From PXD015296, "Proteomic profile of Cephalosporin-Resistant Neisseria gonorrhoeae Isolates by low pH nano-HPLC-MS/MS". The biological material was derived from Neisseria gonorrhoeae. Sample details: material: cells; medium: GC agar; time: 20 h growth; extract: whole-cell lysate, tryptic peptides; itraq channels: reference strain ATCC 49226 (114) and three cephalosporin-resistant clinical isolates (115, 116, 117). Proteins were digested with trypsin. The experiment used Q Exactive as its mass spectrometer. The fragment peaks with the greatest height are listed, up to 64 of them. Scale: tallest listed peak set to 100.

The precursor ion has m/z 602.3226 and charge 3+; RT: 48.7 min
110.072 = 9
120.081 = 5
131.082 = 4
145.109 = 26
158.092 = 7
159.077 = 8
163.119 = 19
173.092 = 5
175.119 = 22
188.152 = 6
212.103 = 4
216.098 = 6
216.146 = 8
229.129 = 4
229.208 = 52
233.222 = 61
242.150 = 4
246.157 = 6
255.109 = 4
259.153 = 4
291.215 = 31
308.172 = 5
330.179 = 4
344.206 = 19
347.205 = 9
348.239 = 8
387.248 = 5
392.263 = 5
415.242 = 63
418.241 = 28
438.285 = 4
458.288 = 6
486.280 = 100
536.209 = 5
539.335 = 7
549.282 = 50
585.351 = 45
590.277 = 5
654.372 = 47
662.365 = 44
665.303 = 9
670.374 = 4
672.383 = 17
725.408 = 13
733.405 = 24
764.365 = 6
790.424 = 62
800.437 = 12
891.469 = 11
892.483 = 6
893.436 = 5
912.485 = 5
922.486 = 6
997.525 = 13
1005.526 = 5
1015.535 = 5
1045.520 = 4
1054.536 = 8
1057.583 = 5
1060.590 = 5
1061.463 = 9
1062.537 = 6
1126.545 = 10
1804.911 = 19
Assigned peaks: 131.082 = int(SA-CO), 145.109 = cleaved tag, 158.092 = y(1)-NH3, 159.077 = int(SA), 173.092 = int(AT), 175.119 = y(1), 188.152 = a(1), 216.098 = int(NT), 216.146 = b(1), 229.129 = y(2)-NH3, 242.150 = int(AAV), 246.157 = y(2), 330.179 = y(3)-NH3, 344.206 = b(2), 347.205 = y(3), 387.248 = a(3), 415.242 = b(3), 418.241 = y(4), 458.288 = a(4), 486.280 = b(4), 549.282 = y(5), 585.351 = b(5), 654.372 = b(6)-H2O, 662.365 = y(6), 672.383 = b(6), 725.408 = b(7)-H2O, 733.405 = y(7), 790.424 = y(8), 800.437 = b(8), 891.469 = y(9), 997.525 = b(10)-H2O, 1005.526 = y(10), 1015.535 = b(10), 1045.520 = y(11)-NH3, 1054.536 = b(11)-H2O, 1062.537 = y(11)
Proposed peptide: (itraq4)-AQAAVSAGNTGALMATAR
Chance of being right: 99%
Chemical formula: C71[13C]3H129N24[15N]O25S; Share of listed intensity explained: 69%; Backbone bonds with an ion: 17 of 17; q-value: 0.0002; Source protein: Phosphate acyltransferase (plsX, Q5F4X3); Species: Neisseria gonorrhoeae; Measured neutral mass: 1803.946 Da